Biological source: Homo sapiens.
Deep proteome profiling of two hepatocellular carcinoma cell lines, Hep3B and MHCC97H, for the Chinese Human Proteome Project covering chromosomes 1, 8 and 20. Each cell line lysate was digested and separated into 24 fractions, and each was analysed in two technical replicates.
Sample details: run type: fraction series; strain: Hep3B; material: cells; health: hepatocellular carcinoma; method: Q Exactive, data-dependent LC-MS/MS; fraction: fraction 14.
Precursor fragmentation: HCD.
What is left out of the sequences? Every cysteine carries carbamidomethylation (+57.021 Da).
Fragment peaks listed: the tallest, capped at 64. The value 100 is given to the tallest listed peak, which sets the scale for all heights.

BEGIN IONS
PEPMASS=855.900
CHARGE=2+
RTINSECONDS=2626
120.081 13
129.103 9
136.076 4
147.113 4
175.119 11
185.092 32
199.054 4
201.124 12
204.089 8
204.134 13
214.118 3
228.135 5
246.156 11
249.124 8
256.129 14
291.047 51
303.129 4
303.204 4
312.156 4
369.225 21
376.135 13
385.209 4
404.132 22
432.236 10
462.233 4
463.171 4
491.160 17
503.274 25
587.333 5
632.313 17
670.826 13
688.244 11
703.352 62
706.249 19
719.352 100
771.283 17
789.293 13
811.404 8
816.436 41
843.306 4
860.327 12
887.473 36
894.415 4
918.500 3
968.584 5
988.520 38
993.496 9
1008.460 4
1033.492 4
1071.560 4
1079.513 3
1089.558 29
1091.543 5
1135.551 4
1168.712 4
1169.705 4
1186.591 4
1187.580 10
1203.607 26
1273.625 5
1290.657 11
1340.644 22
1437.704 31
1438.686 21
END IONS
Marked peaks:
  175.119 y1+
  246.156 y2+
  303.129 int SNT
  385.209 int AIAE
  432.236 y3+
  503.274 y4+
  632.313 y5+
  703.352 y6+
  706.249 b6-NH3+
  816.436 y7+
  887.473 y8+
  988.520 y9+
  1008.460 b9+
  1071.560 y10-H2O+
  1089.558 y10+
  1186.591 y11-NH3+
  1203.607 y11+
  1273.625 y12-NH3+
  1290.657 y12+
Matches: {"CM(+15.99)LSNTTAIAEAWAR": "very strong"}
Mods: oxidation on M2; Formula: C71H115N21O24S2; Calculated monoisotopic mass: 1709.7865 Da; Intensity explained: 38%; Neutral mass: 1709.785 Da; Order not shown by the fragments: C1-L3